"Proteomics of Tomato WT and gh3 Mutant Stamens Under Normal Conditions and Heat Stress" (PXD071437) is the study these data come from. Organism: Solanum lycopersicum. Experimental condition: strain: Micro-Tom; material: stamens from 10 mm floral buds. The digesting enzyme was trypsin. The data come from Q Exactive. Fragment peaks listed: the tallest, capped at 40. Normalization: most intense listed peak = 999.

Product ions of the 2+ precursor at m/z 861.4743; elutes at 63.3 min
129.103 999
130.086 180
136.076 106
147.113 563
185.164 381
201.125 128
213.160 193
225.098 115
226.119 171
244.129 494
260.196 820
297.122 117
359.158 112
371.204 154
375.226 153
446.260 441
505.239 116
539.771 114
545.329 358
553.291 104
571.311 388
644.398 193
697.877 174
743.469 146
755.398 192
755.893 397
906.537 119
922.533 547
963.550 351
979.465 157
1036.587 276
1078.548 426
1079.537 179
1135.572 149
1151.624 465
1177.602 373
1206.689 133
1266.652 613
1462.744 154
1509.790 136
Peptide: VLDKDSTGYVVVADLK
How sure: high
Modified residues: none
Elemental formula: C77H128N18O26
Theoretical neutral mass: 1720.9247 Da
Precursor error: +5.4 ppm
Intensity explained: 78%
Bond coverage: 13 of 15
Source protein: EF-hand domain-containing protein (A0A3Q7FKS8)
Protein's organism: Solanum lycopersicum
Fragment ions:
mz,ion
129.103,y1-H2O+
130.086,y1-NH3+
136.076,immonium Y
147.113,y1+
185.164,a2+
213.160,b2+
244.129,int. DK
260.196,y2+
359.158,int. DKD
375.226,y3+
446.260,y4+
539.771,b10++
545.329,y5+
553.291,b5-H2O+
571.311,b5+
644.398,y6+
697.877,y13++
743.469,y7+
755.398,y14++
906.537,y8+
963.550,y9+
979.465,b9+
1078.548,b10+
1151.624,y11+
1177.602,b11+
1266.652,y12+
1462.744,b14+
1509.790,y14+